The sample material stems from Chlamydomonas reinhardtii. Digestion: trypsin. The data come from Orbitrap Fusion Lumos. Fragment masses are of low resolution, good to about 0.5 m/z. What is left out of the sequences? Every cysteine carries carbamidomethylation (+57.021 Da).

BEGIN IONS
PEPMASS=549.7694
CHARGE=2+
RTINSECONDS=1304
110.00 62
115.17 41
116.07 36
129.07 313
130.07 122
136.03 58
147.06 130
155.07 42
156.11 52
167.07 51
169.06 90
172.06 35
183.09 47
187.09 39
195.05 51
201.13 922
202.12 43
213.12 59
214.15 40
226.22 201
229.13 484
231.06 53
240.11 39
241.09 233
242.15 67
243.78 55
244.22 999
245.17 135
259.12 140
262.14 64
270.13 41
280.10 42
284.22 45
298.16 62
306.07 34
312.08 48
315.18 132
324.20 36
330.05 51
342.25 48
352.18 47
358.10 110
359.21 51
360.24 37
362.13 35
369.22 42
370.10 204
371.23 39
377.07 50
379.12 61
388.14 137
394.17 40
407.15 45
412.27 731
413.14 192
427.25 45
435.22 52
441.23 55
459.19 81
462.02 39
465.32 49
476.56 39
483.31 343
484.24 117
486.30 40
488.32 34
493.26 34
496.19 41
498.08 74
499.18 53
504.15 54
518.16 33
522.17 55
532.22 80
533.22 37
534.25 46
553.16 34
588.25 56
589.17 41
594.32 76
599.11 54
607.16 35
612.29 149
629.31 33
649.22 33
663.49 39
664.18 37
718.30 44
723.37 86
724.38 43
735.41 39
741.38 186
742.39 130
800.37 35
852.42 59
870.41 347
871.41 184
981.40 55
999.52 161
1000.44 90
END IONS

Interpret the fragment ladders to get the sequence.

The precursor, m/z 549.7694 with charge state 2+, has neutral mass 1097.524 Da.

y ladder, starting at 19.018 for water plus a proton, read from the C-terminus:
y1 147.06: +128.04 = K/Q
y2 244.22: +97.16 = P
y3 315.18: +70.96 = A
y4 412.27: +97.09 = P
y5 483.31: +71.04 = A
y6 612.29: +128.98 = E
y7 741.38: +129.09 = E
y8 870.41: +129.03 = E
y9 999.52: +129.11 = E
Last y ion to MH+: 99.01 = V

b series, read from the N-terminus, beginning at a proton (1.007):
b2 229.13: +228.12 = possibly D + L/I, or E + V, or M + P, or N + N
b3 358.10: +128.97 = E

The spectrum is assigned to VEEEEAPAPK, calculated mass 1097.524 Da. Note that the steps do not separate K from Q.

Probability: 99%
Peaks accounted for:
- 129.07: y1-H2O
- 147.06: y1
- 201.13: a2
- 226.22: y2-H2O
- 229.13: b2
- 244.22: y2
- 315.18: y3
- 358.10: b3
- 412.27: y4
- 413.14: y4 iso1
- 459.19: a4
- 483.31: y5
- 484.24: y5 iso1
- 594.32: y6-H2O
- 612.29: y6
- 723.37: y7-H2O
- 741.38: y7
- 852.42: y8-H2O
- 870.41: y8
- 871.41: y8 iso1
- 999.52: y9
- 1000.44: y9 iso1